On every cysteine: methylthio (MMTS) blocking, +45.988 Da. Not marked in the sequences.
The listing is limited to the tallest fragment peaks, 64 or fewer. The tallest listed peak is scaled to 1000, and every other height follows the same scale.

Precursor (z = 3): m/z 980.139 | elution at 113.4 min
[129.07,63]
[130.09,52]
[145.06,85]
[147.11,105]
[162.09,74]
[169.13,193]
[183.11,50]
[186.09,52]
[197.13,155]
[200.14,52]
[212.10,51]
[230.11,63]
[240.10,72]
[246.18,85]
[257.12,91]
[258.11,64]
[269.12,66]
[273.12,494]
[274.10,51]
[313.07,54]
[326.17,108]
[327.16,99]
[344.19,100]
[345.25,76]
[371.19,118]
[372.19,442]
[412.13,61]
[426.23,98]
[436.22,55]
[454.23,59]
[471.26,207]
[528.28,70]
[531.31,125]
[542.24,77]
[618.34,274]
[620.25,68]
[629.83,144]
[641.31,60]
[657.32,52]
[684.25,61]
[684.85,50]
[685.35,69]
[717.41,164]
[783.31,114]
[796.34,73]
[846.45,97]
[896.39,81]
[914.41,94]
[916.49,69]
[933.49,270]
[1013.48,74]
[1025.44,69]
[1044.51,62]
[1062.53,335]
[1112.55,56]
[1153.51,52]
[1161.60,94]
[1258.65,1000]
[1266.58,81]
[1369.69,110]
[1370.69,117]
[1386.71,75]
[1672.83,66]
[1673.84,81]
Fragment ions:
147.11 y1
246.18 y2
345.25 y3
531.31 y5
618.34 y6
717.41 y7
846.45 y8
933.49 y9
1062.53 y10
1161.60 y11
1258.65 y12
629.83 y12²⁺
1386.71 y13
1672.83 y16
145.06 b2
273.12 b3
372.19 b4
471.26 b5
620.25 b6
783.31 b7
896.39 b8
1025.44 b9
1153.51 b10
1266.58 b11
130.09 y1-NH3
1369.69 y13-NH3
684.85 y13-H2O²⁺
454.23 b5-NH3
344.19 a4
169.13 internal PV-CO
186.09 internal GQ
197.13 internal PV
212.10 internal TQ-H2O
230.11 internal TQ
240.10 internal EQ-H2O
257.12 internal QQ
258.11 internal EQ
274.10 internal SGE
313.07 internal CY
326.17 internal PVE
371.19 internal LEQ
412.13 internal VCY
542.24 internal PVESE
641.31 internal PVESEV
685.35 y13-H2O²⁺ isotope
1370.69 y13-NH3 isotope
1673.84 y16 isotope
Sequence: SGQVVCYLEQLGTQQPVESEVSGEVVK
Confidence in the match: 0.99
Mods: only the fixed ones
Explained intensity: 85%
Backbone bonds with an ion: 22 of 26
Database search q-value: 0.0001
Protein match: Lipoyl-binding domain-containing protein (AXG93_2210s1080, A0A176VWN7)
Residues: 232-258
Taxon: Marchantia polymorpha
Residues whose order the peaks leave open: S1-G2, G12-Q14, G23-E24

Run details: Sample source (organism): Marchantia polymorpha. The protease here was trypsin. Spectra from Orbitrap Exploris 480, fragmentation method HCD.